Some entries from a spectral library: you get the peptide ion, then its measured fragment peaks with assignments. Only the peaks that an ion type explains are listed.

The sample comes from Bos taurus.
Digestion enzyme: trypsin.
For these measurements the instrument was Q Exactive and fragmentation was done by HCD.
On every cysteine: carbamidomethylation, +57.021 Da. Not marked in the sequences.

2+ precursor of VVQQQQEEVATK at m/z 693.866
147.113	23	y1
171.149	76	a2
199.144	66	b2
228.134	23	int VQ
248.161	31	y2
257.125	32	int QQ
319.198	59	y3
327.204	40	b3
356.192	14	int VQQ
418.267	28	y4
455.261	13	b4
547.306	32	y5
585.792	100	y10-H2O(2+)
594.800	32	y10(2+)
676.351	35	y6
787.391	15	y7-NH3
804.411	47	y7
915.439	31	y8-NH3
932.473	47	y8
1043.495	26	y9-NH3
1060.525	43	y9
1171.556	33	y10-NH3
1188.573	56	y10
Posterior probability: 0.99

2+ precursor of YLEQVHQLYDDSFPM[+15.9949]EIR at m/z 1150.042
175.119	21	y1
249.160	13	a2
266.126	13	int HQ
288.203	15	y2
534.253	18	b4
597.334	20	y5-CH4SO
633.324	13	b5
661.334	36	y5
770.380	41	b6
833.877	17	y13(2+)
895.432	30	y7
898.444	50	b7
947.449	19	y15(2+)
1010.453	22	y8
1011.517	31	b8
1118.042	100	precursor-CH4SO(2+)
1125.473	15	y9
1141.036	17	precursor-H2O(2+)
1224.550	23	y10-CH4SO
1288.557	28	y10
1289.597	38	b10
1401.635	32	y11
1404.639	22	b11
1465.689	17	y12-CH4SO
1529.679	14	y12
1602.748	16	y13-CH4SO
1638.755	16	b13
1666.751	46	y13
Posterior probability: 0.99

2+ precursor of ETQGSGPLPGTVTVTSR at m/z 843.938
155.082	1	int GP
175.119	1	y1
183.149	3	int PL-CO
186.087	2	int QG
211.144	1	int PL
212.105	1	int TQ-H2O
213.087	3	b2-H2O
230.114	4	int TQ
231.099	1	b2
262.151	3	y2
268.166	1	int GPL
341.146	9	b3-H2O
355.197	2	int SGPL
359.154	2	b3
363.199	9	y3
398.167	8	b4-H2O
416.178	2	b4
450.253	1	y9-H2O(2+)
459.256	6	y9(2+)
462.267	3	y4
485.198	6	b5-H2O
503.212	3	b5
542.217	6	b6-H2O
560.234	2	b6
563.315	10	y5
592.833	2	y12(2+)
639.272	3	b7-H2O
662.389	5	y6
719.881	5	y15-H2O(2+)
728.889	3	y15(2+)
729.390	3	y15(2+) iso1
742.374	2	a8
752.352	6	b8-H2O
763.431	2	y7
770.363	4	b8
820.451	5	y8
867.414	1	b9
899.498	2	y9-H2O
900.486	3	y9-NH3
917.506	100	y9
1030.590	3	y10
1127.645	30	y11
1184.664	28	y12
1253.686	1	y13-H2O
1271.694	9	y13
1328.721	15	y14
1456.767	1	y15
Posterior probability: 0.99

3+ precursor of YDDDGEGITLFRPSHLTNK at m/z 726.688
147.113	20	y1
251.102	62	a2
261.156	12	y2
279.098	61	b2
362.203	18	y3
394.125	17	b3
509.153	11	b4
657.369	34	y11(2+)
720.680	9	precursor-H2O(3+)
742.427	77	y13(2+)
806.945	18	y14(2+)
835.456	75	y15(2+)
892.971	53	y16(2+)
941.484	28	y17-H2O(2+)
950.484	100	y17(2+)
998.986	15	y18-H2O(2+)
1007.999	68	y18(2+)
1313.736	10	y11
1314.740	12	y11 iso1
Posterior probability: 0.99

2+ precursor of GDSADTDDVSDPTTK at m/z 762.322
147.112	5	y1
159.076	12	int SA
173.056	13	b2
199.073	5	int DT-H2O
203.065	5	int DS
217.082	7	int DT
242.077	36	b3-H2O
248.160	10	y2
256.093	6	int DSA-H2O
260.088	27	b3
274.104	16	int DSA
303.129	5	a4
313.113	28	b4-H2O
331.125	8	b4
428.141	17	b5-H2O
428.253	11	y4-H2O
446.156	23	b5
446.261	100	y4
529.189	8	b6-H2O
547.201	12	b6
561.289	14	y5
588.259	6	y11-H2O(2+)
648.319	56	y6
747.393	22	y7
862.414	32	y8
876.318	6	b9
977.442	40	y9
1078.500	46	y10
1175.505	10	y11-H2O
1193.519	50	y11
Posterior probability: 0.99